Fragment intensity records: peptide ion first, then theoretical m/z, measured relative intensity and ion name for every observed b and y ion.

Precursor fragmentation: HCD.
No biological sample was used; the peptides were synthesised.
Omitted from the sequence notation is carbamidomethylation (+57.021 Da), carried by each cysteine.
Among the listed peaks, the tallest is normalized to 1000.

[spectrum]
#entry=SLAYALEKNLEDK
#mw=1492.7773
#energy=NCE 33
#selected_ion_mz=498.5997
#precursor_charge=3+
    147.113	170 (y1+)
    201.123	480 (b2+)
    262.140	370 (y2+)
    272.160	70 (b3+)
    373.706	30 (y6++)
    391.182	70 (y3+)
    438.227	40 (y7++)
    494.769	220 (y8++)
    504.266	80 (y4+)
    530.288	540 (y9++)
    611.819	440 (y10++)
    618.309	220 (y5+)
    647.338	1000 (y11++)
    703.880	50 (y12++)
    746.404	290 (y6+)
    875.447	410 (y7+)
    988.531	330 (y8+)
    990.525	30 (b9+)
    1059.568	370 (y9+)

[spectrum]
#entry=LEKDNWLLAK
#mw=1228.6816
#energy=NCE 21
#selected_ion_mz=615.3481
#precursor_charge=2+
    147.113	130 (y1+)
    218.150	190 (y2+)
    243.134	200 (b2+)
    331.234	120 (y3+)
    371.229	20 (b3+)
    444.318	40 (y4+)
    450.235	10 (b7++)
    486.256	100 (b4+)
    494.285	1000 (y8++)
    558.806	250 (y9++)
    600.299	20 (b5+)
    630.397	40 (y5+)
    744.440	70 (y6+)
    786.378	40 (b6+)
    859.467	320 (y7+)
    899.462	90 (b7+)
    987.562	310 (y8+)
    1012.546	120 (b8+)
    1083.583	100 (b9+)
    1116.605	30 (y9+)

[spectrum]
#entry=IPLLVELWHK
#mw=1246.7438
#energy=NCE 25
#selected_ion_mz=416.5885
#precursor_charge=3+
    147.113	30 (y1+)
    211.144	280 (b2+)
    235.629	10 (y3++)
    284.172	80 (y2+)
    292.171	60 (y4++)
    324.228	160 (b3+)
    356.692	10 (y5++)
    406.227	40 (y6++)
    437.312	30 (b4+)
    462.769	90 (y7++)
    470.251	120 (y3+)
    519.311	170 (y8++)
    536.381	20 (b5+)
    567.837	1000 (y9++)
    583.335	100 (y4+)
    665.423	60 (b6+)
    712.378	150 (y5+)
    811.446	210 (y6+)
    924.530	260 (y7+)
    1037.614	60 (y8+)

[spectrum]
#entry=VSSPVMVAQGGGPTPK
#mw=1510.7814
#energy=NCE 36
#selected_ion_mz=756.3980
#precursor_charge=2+
    147.113	70 (y1+)
    187.108	40 (b2+)
    244.166	380 (y2+)
    371.193	90 (b4+)
    442.266	100 (y4+)
    470.261	20 (b5+)
    499.287	170 (y5+)
    556.309	160 (y6+)
    601.301	40 (b6+)
    613.330	490 (y7+)
    619.832	20 (y13++)
    741.389	210 (y8+)
    812.426	1000 (y9+)
    911.495	600 (y10+)
    1042.535	740 (y11+)
    1141.603	170 (y12+)
    1238.656	160 (y13+)
    1325.688	20 (y14+)
    1412.720	20 (y15+)

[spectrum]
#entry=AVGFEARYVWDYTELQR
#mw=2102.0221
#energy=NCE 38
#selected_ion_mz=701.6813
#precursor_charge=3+
    171.113	390 (b2+)
    175.119	390 (y1+)
    228.134	140 (b3+)
    273.156	10 (y4++)
    303.178	70 (y2+)
    416.262	280 (y3+)
    545.304	180 (y4+)
    646.352	390 (y5+)
    731.383	90 (b7+)
    764.881	20 (y11++)
    800.399	380 (y12++)
    809.415	750 (y6+)
    864.921	150 (y13++)
    894.447	100 (b8+)
    924.442	330 (y7+)
    938.455	90 (y14++)
    966.966	1000 (y15++)
    993.515	90 (b9+)
    1110.521	300 (y8+)
    1209.590	100 (y9+)
    1294.621	90 (b11+)
    1372.653	110 (y10+)